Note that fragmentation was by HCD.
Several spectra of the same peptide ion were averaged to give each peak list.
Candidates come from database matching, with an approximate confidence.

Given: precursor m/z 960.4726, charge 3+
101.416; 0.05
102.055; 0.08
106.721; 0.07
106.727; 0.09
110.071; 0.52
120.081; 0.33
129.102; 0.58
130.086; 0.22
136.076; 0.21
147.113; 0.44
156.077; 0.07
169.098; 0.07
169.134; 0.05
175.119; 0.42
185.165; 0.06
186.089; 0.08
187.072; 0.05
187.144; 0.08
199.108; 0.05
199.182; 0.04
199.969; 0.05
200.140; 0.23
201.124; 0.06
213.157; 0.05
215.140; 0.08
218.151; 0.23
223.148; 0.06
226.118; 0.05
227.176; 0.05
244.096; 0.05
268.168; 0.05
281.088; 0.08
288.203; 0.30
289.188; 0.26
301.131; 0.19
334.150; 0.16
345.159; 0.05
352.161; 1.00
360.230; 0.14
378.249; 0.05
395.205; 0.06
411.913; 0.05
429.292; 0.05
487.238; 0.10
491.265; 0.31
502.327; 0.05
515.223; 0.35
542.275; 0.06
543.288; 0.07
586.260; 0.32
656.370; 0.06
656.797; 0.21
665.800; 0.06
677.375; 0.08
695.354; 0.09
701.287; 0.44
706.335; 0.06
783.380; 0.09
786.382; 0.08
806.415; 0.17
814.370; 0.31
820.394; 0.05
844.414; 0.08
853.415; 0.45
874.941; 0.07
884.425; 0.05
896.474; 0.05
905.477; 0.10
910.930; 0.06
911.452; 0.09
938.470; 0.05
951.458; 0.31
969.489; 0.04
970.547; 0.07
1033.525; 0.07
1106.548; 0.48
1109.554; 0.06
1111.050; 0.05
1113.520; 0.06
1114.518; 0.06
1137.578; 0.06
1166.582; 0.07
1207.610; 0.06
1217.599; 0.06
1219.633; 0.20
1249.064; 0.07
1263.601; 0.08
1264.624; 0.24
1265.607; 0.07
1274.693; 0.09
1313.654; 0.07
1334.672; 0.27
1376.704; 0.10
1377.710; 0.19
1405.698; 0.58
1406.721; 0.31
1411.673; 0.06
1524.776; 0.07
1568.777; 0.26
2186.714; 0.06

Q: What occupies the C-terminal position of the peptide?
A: K = lysine.

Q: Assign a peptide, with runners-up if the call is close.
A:
* FDILEWRVDHYADLSNVESVMAAAK (very strong)

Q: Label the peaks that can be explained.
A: {"147.113": "y1", "218.151": "y2", "289.188": "y3", "360.230": "y4", "491.265": "y5", "677.375": "y7", "806.415": "y8", "905.477": "y9", "1106.548": "y11", "1219.633": "y12", "1334.672": "y13", "1405.698": "y14", "1568.777": "y15", "853.415": "y16^2", "910.930": "y17^2", "911.452": "y24^3", "129.102": "y1-H2O", "130.086": "y1-NH3", "200.140": "y2-H2O", "201.124": "y2-NH3", "395.205": "y8-NH3^2", "844.414": "y16-H2O^2", "951.458": "y18-H2O^2", "786.382": "b6-H2O", "345.159": "internal-MAAA", "352.161": "internal-VDH", "515.223": "internal-VDHY", "102.055": "imm(E)", "110.071": "imm(H)", "120.081": "imm(F)", "136.076": "imm(Y)", "1406.721": "y14 isotope"}